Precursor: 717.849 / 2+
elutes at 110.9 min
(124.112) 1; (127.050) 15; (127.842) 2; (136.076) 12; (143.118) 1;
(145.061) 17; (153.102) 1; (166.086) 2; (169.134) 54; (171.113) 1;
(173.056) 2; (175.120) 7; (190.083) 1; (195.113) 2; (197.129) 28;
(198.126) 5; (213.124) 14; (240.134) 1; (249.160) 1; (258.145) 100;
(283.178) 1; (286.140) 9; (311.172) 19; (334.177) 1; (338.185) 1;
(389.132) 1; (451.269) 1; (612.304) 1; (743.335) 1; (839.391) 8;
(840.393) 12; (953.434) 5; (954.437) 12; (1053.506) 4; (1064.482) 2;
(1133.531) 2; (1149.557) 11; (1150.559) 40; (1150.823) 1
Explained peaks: 175.120 y1, 338.185 y2, 451.269 y3, 839.391 y6, 953.434 y7, 1149.557 y9, 173.056 b1, 286.140 b2, 145.061 a1, 258.145 a2, 169.134 int. PV-CO, 197.129 int. PV, 311.172 int. PVN, 389.132 int. PMC[Carbamidomethyl], 136.076 imm. Y
Best match: [Carbamidomethyl]-DIPVNPMC[Carbamidomethyl]IYR [70%]

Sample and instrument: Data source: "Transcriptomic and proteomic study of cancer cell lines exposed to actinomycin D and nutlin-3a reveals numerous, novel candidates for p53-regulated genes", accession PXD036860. Organism(s): Homo sapiens. Sample details: strain: A549; time: 48 h; medium: DMEM + 10% FBS 24 h, then serum-free DMEM 24 h. Protease: trypsin. The instrument in this experiment was Q Exactive; ions were fragmented by HCD.